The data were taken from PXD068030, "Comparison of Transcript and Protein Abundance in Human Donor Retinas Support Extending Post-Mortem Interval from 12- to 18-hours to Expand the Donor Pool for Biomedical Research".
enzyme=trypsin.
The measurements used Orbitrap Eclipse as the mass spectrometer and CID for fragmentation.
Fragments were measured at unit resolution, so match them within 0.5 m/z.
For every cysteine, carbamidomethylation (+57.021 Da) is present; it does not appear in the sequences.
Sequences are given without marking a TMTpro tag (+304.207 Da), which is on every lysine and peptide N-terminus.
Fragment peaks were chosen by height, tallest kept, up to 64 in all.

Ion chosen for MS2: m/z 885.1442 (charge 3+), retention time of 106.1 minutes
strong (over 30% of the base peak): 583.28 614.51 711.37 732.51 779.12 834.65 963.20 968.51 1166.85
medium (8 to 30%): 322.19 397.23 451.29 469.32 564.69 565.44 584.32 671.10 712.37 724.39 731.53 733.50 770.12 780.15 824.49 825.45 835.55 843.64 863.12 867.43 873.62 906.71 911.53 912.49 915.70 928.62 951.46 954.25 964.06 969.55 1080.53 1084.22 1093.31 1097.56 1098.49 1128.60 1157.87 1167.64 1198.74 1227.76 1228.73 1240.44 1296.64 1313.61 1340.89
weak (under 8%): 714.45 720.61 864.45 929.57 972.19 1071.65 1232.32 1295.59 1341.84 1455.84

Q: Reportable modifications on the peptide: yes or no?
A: No, none.

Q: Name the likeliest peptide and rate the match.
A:
1. IQSVPVAEVLDTEGSIQNFFR: near certain

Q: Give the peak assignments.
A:
322.19 y2
469.32 y3
583.28 y4
711.37 y5
824.49 y6
911.53 y7
968.51 y8
1097.56 y9
1198.74 y10
1313.61 y11
732.51 b4
928.62 b6
1128.60 b8
1227.76 b9
614.51 b9++
1340.89 b10
671.10 b10++
1455.84 b11
779.12 b12++
843.64 b13++
915.70 b15++
972.19 b16++
1093.31 b18++
1166.85 b19++
1240.44 b20++
451.29 y3-H2O
951.46 y8-NH3
1080.53 y9-NH3
1295.59 y11-H2O
1296.64 y11-NH3
714.45 b4-H2O
770.12 b12-H2O++
834.65 b13-H2O++
906.71 b15-H2O++
963.20 b16-H2O++
1084.22 b18-H2O++
1157.87 b19-H2O++
584.32 y4 isotope
712.37 y5 isotope
733.50 b4 isotope
825.45 y6 isotope
912.49 y7 isotope
929.57 b6 isotope
969.55 y8 isotope
1098.49 y9 isotope
1228.73 b9 isotope
1341.84 b10 isotope